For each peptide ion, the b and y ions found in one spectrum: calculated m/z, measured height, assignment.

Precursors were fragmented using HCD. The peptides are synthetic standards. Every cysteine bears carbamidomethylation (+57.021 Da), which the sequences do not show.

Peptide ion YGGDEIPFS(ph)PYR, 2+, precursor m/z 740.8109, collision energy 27
(175.12,9) "y1";
(221.09,5) "b2";
(278.11,2) "b3";
(393.14,14) "b4";
(423.68,3) "y6++";
(435.24,12) "y3";
(522.18,19) "b5";
(602.23,3) "y4";
(635.27,20) "b6";
(732.32,4) "b7";
(846.35,100) "y6";
(959.44,10) "y7";
(1088.48,2) "y8";
(1203.51,2) "y9";
(1260.53,3) "y10";
(1317.55,4) "y11"

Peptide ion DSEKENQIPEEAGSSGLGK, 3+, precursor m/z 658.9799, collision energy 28
(203.07,4) "b2";
(204.13,3) "y2";
(352.15,3) "b6++";
(374.24,2) "y4";
(416.18,24) "b7++";
(460.20,2) "b4";
(461.27,3) "y5";
(472.72,4) "b8++";
(516.25,91) "y11++";
(548.30,3) "y6";
(572.80,4) "y12++";
(589.25,3) "b5";
(605.33,17) "y7";
(676.36,14) "y8";
(703.29,7) "b6";
(805.41,17) "y9";
(831.35,60) "b7";
(934.45,9) "y10";
(944.43,26) "b8";
(1031.50,100) "y11"

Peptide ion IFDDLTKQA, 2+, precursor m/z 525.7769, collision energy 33
(218.11,11) "y2";
(261.16,34) "b2";
(346.21,31) "y3";
(447.26,19) "y4";
(469.23,19) "y8++";
(491.21,4) "b4";
(560.34,19) "y5";
(675.37,15) "y6";
(790.39,100) "y7";
(937.46,59) "y8"

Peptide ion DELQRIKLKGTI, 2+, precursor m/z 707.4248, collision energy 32
(132.10,10) "y1";
(233.15,12) "y2";
(245.08,46) "b2";
(290.17,3) "y3";
(358.16,10) "b3";
(418.27,60) "y4";
(442.25,3) "b7++";
(486.22,4) "b4";
(498.80,27) "b8++";
(528.85,7) "y9++";
(531.35,18) "y5";
(562.84,100) "b9++";
(585.39,23) "y10++";
(591.35,39) "b10++";
(641.88,64) "b11++";
(649.91,33) "y11++";
(659.45,11) "y6";
(755.40,19) "b6";
(883.50,48) "b7";
(928.63,4) "y8";
(996.58,40) "b8";
(1056.69,5) "y9";
(1124.68,14) "b9";
(1169.77,3) "y10";
(1181.70,3) "b10"

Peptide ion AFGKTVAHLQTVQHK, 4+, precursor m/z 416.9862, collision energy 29
(147.11,76) "y1";
(219.11,12) "b2";
(284.17,35) "y2";
(406.72,8) "b8++";
(412.23,29) "y3";
(463.27,8) "b9++";
(482.94,37) "y13+++";
(495.78,35) "y8++";
(511.30,20) "y4";
(527.30,12) "b10++";
(531.30,40) "y9++";
(531.97,54) "y14+++";
(577.82,9) "b11++";
(580.83,11) "y10++";
(604.35,25) "b6";
(612.35,27) "y5";
(631.35,100) "y11++";
(723.91,8) "y13++";
(740.40,24) "y6";
(853.49,34) "y7";
(1061.59,8) "y9"

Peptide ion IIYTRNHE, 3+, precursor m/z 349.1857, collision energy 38
(148.06,20) "y1";
(285.12,51) "y2";
(328.66,6) "y5++";
(399.16,18) "y3";
(410.19,14) "y6++";
(555.26,22) "y4";
(656.31,100) "y5";
(819.37,80) "y6"

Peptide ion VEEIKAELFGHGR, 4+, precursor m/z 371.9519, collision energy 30
(175.12,7) "y1";
(185.10,23) "y3++";
(213.61,19) "y4++";
(229.12,11) "b2";
(232.14,23) "y2";
(287.15,19) "y5++";
(338.85,5) "y9+++";
(343.69,10) "y6++";
(358.16,3) "b3";
(369.20,22) "y3";
(376.55,4) "y10+++";
(408.21,4) "y7++";
(419.56,1) "y11+++";
(426.22,100) "y4";
(443.73,14) "y8++";
(462.58,2) "y12+++";
(507.78,27) "y9++";
(564.32,5) "y10++";
(573.29,57) "y5";
(686.37,16) "y6";
(815.42,10) "y7";
(886.45,16) "y8";
(1014.55,1) "y9"

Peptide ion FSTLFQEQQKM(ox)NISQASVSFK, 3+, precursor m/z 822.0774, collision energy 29
(147.11,11) "y1";
(235.11,14) "b2";
(284.16,7) "y5++";
(294.18,11) "y2";
(336.16,17) "b3";
(381.21,35) "y3";
(449.24,12) "b4";
(480.28,11) "y4";
(567.31,22) "y5";
(596.31,5) "b5";
(614.31,3) "y11++";
(638.35,21) "y6";
(678.35,10) "y12++";
(692.83,3) "b11++";
(724.37,4) "b6";
(742.38,4) "y13++";
(749.85,5) "b12++";
(766.41,19) "y7";
(806.41,9) "y14++";
(853.44,100) "y8";
(870.93,16) "y15++";
(934.96,14) "y16++";
(966.53,13) "y9";
(981.47,2) "b8";
(1008.50,49) "y17++";
(1065.04,15) "y18++";
(1080.57,14) "y10";
(1109.53,4) "b9";
(1115.56,13) "y19++";
(1159.08,10) "y20++";
(1159.56,13) "b20++";
(1227.60,10) "y11";
(1237.62,3) "b10";
(1355.70,4) "y12";
(1483.76,2) "y13";
(1498.70,2) "b12";
(1611.78,2) "b13"

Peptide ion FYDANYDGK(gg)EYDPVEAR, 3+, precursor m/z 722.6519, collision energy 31
(175.12,9) "y1";
(246.16,18) "y2";
(286.16,9) "y5++";
(311.14,13) "b2";
(375.20,9) "y3";
(426.17,13) "b3";
(474.27,4) "y4";
(497.20,2) "b4";
(571.32,100) "y5";
(610.80,2) "y9++";
(639.31,2) "y10++";
(686.35,25) "y6";
(696.82,2) "y11++";
(774.31,3) "b6";
(778.35,7) "y12++";
(835.38,3) "y13++";
(849.41,27) "y7";
(870.89,5) "y14++";
(928.41,11) "y15++";
(978.45,32) "y8";
(1009.94,3) "y16++";
(1220.59,3) "y9";
(1277.61,7) "y10";
(1392.64,6) "y11";
(1555.70,1) "y12"

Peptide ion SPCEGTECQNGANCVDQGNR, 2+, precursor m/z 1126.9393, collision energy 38
(175.12,14) "y1";
(185.09,16) "b2";
(289.16,6) "y2";
(345.12,25) "b3";
(346.18,25) "y3";
(474.17,15) "b4";
(474.24,100) "y4";
(531.19,7) "b5";
(589.27,46) "y5";
(688.34,8) "y6";
(848.37,23) "y7";
(962.41,34) "y8";
(1033.45,13) "y9";
(1090.47,41) "y10";
(1204.51,26) "y11";
(1332.57,5) "y12"

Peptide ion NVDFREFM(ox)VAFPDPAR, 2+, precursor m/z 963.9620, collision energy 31
(175.12,14) "y1";
(214.12,2) "b2";
(343.21,100) "y3";
(555.29,3) "y5";
(632.32,1) "b5";
(702.36,2) "y6";
(761.36,1) "b6";
(773.39,2) "y7";
(799.89,10) "y13++";
(872.46,2) "y8";
(1372.64,1) "b11";
(1584.72,9) "b13"

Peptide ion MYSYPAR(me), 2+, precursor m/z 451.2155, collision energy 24
(189.13,9) "y1";
(295.11,14) "b2";
(357.22,19) "y3";
(382.14,7) "b3";
(385.70,3) "y6++";
(520.29,14) "y4";
(607.32,100) "y5";
(770.38,30) "y6"

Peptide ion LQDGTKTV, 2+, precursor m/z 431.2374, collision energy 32
(118.09,28) "y1";
(219.13,30) "y2";
(242.15,52) "b2";
(322.17,6) "b6++";
(347.23,36) "y3";
(357.18,19) "b3";
(374.70,7) "y7++";
(448.28,14) "y4";
(505.30,40) "y5";
(620.33,100) "y6";
(744.39,6) "b7";
(748.38,23) "y7"

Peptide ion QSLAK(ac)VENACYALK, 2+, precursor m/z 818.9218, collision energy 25
(147.11,11) "y1";
(216.10,12) "b2";
(260.20,9) "y2";
(329.18,17) "b3";
(331.23,9) "y3";
(400.22,28) "b4";
(494.30,9) "y4";
(570.32,16) "b5";
(619.32,13) "y10++";
(654.33,12) "y5";
(654.83,8) "y11++";
(669.39,10) "b6";
(689.33,1) "b12++";
(711.38,13) "y12++";
(725.37,10) "y6";
(754.89,4) "y13++";
(798.44,3) "b7";
(839.41,29) "y7";
(968.45,98) "y8";
(983.52,2) "b9";
(1067.52,100) "y9";
(1143.55,1) "b10";
(1237.62,45) "y10";
(1308.66,32) "y11";
(1377.65,2) "b12";
(1421.75,8) "y12";
(1490.73,4) "b13"